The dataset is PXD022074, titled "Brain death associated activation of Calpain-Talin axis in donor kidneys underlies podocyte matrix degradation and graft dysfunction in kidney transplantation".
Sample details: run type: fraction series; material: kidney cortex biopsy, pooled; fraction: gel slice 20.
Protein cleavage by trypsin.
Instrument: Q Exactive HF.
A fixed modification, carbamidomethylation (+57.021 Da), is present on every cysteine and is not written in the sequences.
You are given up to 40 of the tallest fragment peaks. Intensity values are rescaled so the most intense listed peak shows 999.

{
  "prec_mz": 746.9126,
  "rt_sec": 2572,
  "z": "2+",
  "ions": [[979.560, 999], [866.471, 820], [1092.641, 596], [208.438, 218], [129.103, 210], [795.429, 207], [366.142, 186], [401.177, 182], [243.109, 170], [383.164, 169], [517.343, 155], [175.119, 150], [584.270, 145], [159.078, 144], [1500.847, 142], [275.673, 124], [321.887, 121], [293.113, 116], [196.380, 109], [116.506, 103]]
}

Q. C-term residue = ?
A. R, arginine.

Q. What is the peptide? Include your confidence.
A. SANGAILAYDITKR
ID confidence: 0.99

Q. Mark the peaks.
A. 979.560 -> y8, 866.471 -> y7, 1092.641 -> y9, 795.429 -> y6, 401.177 -> b5, 243.109 -> int ANG, 383.164 -> b5-H2O, 517.343 -> y4, 175.119 -> y1, 159.078 -> b2

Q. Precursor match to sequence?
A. The m/z should be 746.9095 in theory, so the error is +4.1 ppm.

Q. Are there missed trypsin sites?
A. 1, C-terminal to K13.